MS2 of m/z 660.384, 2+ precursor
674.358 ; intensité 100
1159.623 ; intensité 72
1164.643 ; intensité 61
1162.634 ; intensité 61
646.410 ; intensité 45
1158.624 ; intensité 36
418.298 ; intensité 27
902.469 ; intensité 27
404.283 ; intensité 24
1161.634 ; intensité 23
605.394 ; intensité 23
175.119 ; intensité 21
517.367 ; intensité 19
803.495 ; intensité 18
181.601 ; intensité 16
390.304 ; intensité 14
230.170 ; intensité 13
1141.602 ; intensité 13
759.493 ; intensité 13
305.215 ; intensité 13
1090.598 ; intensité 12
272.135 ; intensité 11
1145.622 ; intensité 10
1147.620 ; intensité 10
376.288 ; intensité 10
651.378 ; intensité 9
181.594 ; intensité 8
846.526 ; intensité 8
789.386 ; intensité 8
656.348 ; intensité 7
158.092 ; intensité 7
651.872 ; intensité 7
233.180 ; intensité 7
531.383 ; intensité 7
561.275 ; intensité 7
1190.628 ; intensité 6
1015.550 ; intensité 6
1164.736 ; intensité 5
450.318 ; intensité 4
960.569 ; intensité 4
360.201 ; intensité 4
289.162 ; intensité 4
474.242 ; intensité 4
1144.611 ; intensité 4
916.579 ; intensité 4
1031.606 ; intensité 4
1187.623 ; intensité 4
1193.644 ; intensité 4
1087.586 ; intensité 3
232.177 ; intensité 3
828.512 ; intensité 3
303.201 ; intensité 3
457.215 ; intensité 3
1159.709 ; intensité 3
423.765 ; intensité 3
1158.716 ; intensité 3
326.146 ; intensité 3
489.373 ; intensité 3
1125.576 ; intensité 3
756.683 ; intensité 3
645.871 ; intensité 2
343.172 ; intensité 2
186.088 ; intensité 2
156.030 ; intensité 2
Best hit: [+304.2071]-IIDLSNANR
Confidence in the match: almost certain
Monoisotopic mass: 1318.7530 Da
Intensity explained: 42%
Backbone bonds with an ion: 8 of 8
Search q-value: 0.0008
Precursor neutral mass: 1318.753 Da
Termini: one end was not made by the enzyme
Residues the ladder does not order: none
Annotated peaks: 175.119 -> y1; 289.162 -> y2; 360.201 -> y3; 474.242 -> y4; 561.275 -> y5; 674.358 -> y6; 789.386 -> y7; 902.469 -> y8; 418.298 -> b1; 531.383 -> b2; 646.410 -> b3; 759.493 -> b4; 846.526 -> b5; 960.569 -> b6; 1031.606 -> b7; 158.092 -> y1-NH3; 272.135 -> y2-NH3; 343.172 -> y3-NH3; 457.215 -> y4-NH3; 656.348 -> y6-H2O; 828.512 -> b5-H2O; 390.304 -> a1; 651.378 -> parent-H2O^2; 651.872 -> parent-NH3^2; 186.088 -> int NA; 305.215 -> intact tag

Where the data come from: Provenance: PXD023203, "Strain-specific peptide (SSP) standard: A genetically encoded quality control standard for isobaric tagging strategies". Sample species: Mus musculus. Experimental condition: material: liver; mixed channels: liver from 8 mouse strains (129S1/SvImJ, A/J, C57BL/6J, CAST/EiJ, NOD/ShiLtJ, NZO/HlLtJ, PWK/PhJ, WSB/EiJ). The protein sample was treated with trypsin for digestion. Instrument used: Orbitrap Eclipse. Fragmentation used: HCD.